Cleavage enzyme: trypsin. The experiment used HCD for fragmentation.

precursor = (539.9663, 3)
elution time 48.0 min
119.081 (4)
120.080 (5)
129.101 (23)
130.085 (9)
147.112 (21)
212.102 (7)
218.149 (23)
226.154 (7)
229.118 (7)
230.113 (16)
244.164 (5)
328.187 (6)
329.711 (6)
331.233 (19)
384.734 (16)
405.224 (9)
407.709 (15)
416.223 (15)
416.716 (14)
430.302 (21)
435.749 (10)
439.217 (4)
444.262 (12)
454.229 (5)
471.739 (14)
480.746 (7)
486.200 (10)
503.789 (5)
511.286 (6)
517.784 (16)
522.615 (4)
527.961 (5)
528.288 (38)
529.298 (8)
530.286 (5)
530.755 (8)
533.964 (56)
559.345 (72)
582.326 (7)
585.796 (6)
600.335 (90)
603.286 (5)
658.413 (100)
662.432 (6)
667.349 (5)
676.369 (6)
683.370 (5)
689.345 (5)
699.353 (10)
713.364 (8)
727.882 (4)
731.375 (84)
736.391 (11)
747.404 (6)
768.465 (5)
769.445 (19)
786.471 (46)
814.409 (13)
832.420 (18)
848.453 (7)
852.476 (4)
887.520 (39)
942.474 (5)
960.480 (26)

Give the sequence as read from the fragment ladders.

Neutral precursor mass: 1616.877 Da, from m/z 539.9663 at charge 3+.

y ions: C-terminus first, starting mass water plus a proton (19.018):
y1 147.112: +128.094 = K
y2 218.149: +71.037 = A
y3 331.233: +113.084 = L/I
y4 430.302: +99.069 = V
y5 559.345: +129.043 = E
y6 658.413: +99.068 = V
y7 786.471: +128.058 = Q
y8 887.520: +101.049 = T
Subtract the last y ion from the whole peptide (MH+): 730.36 = a stretch of undetermined residues

b ladder (N-terminus first), start = proton (1.007):
b2 226.154: +225.147 = tentatively K + P, order unknown
b 529.298: +303.144 = tentatively M(+15.99) + R, order unknown
b 600.335: +71.037 = A
b 731.375: +131.040 = M
b 832.420: +101.045 = T
b 960.480: +128.060 = Q

From these steps alone: {225.147}{303.144}AMTQVEVLAK. Mass does not tell L from I, so L stands for either.

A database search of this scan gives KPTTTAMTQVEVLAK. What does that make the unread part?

Gap 225.147 -> KP (225.148)
Gap 303.144 -> TTT (303.143)
Calculated mass 1616.881 Da; observed 1616.877 Da.

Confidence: 0.99
Interpreted peaks: y1 at 147.112; y2 at 218.149; y3 at 331.233; y4 at 430.302; y5 at 559.345; y6 at 658.413; y6^2 at 329.711; y7 at 786.471; y8 at 887.520; y8^2 at 444.262; b2 at 226.154; b5 at 529.298; b6 at 600.335; b7 at 731.375; b8 at 832.420; b8^2 at 416.716; b9 at 960.480; b9^2 at 480.746; b14^2 at 736.391; y1-H2O at 129.101; y1-NH3 at 130.085; y7-H2O at 768.465; y7-NH3 at 769.445; y7-H2O^2 at 384.734; y8-NH3^2 at 435.749; b5-H2O at 511.286; b6-H2O at 582.326; b7-H2O at 713.364; b8-H2O at 814.409; b8-H2O^2 at 407.709; b9-H2O at 942.474; b9-H2O^2 at 471.739; b11-H2O^2 at 585.796; b14-NH3^2 at 727.882; parent-H2O^3 at 533.964; int(TQ-H2O) at 212.102; int(VE) at 229.118; int(TQ) at 230.113; int(VEV) at 328.187